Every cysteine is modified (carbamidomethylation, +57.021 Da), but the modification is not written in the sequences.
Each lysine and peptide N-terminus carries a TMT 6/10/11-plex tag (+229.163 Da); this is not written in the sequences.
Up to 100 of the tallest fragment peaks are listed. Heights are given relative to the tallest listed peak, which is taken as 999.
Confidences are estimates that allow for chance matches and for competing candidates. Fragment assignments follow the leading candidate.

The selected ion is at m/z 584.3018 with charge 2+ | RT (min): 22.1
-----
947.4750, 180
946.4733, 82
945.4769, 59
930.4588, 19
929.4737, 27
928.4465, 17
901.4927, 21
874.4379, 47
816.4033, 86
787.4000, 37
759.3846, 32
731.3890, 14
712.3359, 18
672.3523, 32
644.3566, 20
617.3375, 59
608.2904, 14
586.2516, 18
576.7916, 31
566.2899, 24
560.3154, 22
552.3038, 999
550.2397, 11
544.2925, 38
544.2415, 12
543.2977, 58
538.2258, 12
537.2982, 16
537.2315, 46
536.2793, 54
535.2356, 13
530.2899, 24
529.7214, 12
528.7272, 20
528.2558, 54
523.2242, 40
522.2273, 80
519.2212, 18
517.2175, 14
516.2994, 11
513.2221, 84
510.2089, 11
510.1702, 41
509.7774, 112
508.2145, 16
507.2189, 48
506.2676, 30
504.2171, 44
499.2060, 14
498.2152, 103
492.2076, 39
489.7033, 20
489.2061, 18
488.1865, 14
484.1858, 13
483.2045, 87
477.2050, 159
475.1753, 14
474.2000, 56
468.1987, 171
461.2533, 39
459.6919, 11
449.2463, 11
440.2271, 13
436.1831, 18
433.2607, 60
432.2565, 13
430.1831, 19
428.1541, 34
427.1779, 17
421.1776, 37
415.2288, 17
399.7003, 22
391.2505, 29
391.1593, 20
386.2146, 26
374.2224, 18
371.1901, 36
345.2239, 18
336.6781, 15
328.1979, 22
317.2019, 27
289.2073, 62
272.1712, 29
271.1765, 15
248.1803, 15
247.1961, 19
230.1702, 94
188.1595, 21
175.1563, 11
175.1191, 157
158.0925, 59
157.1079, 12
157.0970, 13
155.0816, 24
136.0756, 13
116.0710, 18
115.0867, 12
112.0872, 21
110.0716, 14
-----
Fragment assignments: {"y1+ +R": 175.1191, "y3+ +GL": 345.2239, "y4+ +S": 432.2565, "y5+ +Q": 560.3154, "b1+ +S": 317.2019, "b2+ +G": 374.2224, "b3+ +S": 461.2533, "b4+ +M[+15.9949]": 608.2904, "y1-H2O+": 157.1079, "y1-NH3+": 158.0925, "y2-NH3+": 271.1765, "y3-NH3+": 328.1979, "y4-NH3+": 415.2288, "y8-CH4SO+": 787.4000, "b4-CH4SO+": 544.2925, "b5-CH4SO+": 672.3523, "b6-CH4SO+": 759.3846, "b7-CH4SO+": 816.4033, "a1+": 289.2073, "a3+": 433.2607, "parent-CH4SO++": 552.3038, "R-NH3 immonium": 112.0872, "whole tag": 230.1702}
Peptide call: SGSM[+15.9949]QSGLR (90%)
Modifications: oxidation on M4 | Molecular formula: C43[13C]4H83N14[15N]O17S | Calculated mass: 1166.5917 Da | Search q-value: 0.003 | Observed mass: 1166.589 Da | Order taken from the database: G7-L8

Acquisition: Peptides were generated by digestion with trypsin.